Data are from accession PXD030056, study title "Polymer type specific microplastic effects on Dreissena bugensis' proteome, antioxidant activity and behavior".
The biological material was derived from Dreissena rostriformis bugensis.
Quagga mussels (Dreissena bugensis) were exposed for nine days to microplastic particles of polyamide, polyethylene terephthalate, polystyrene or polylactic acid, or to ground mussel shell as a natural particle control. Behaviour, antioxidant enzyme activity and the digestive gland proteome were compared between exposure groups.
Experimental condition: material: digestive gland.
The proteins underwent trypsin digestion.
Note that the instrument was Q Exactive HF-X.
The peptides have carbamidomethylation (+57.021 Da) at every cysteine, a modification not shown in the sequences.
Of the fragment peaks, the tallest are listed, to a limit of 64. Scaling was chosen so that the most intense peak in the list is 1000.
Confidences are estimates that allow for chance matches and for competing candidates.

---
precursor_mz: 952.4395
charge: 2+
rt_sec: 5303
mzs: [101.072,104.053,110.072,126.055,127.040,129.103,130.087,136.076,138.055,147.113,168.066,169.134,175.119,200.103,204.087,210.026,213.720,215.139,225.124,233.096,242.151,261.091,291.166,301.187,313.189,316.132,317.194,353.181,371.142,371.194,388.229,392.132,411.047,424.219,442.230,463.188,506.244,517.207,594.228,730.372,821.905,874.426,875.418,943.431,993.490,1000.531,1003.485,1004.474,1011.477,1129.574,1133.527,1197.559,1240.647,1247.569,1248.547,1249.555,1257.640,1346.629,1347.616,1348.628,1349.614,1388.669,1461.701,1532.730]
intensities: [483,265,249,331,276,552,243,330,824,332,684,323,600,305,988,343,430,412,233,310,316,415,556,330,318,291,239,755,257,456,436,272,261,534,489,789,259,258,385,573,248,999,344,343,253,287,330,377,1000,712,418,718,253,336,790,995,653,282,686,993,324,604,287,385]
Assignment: TTMEMIWHGSPDNLGSK (99%)
PTMs: none | Elemental formula: C81H126N22O27S2 | Calculated mass: 1902.8604 Da | Precursor mass error: +2.1 ppm | Share of listed intensity explained: 28% | Backbone bonds with an ion: 8 of 16 | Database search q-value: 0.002 | Observed mass: 1902.864 Da | Order not shown by the fragments: T1-E4, G9-S10, P11-L14, G15-S16
Ions assigned: 147.113 (y1) | 291.166 (y3) | 730.372 (y7) | 874.426 (y9) | 1011.477 (y10) | 506.244 (y10^2+) | 1197.559 (y11) | 463.188 (b4) | 594.228 (b5) | 129.103 (y1-H2O) | 130.087 (y1-NH3) | 993.490 (y10-H2O) | 316.132 (b3-H2O) | 943.431 (prec-H2O^2+) | 392.132 (MEM internal) | 104.053 (imm(M)) | 110.072 (imm(H))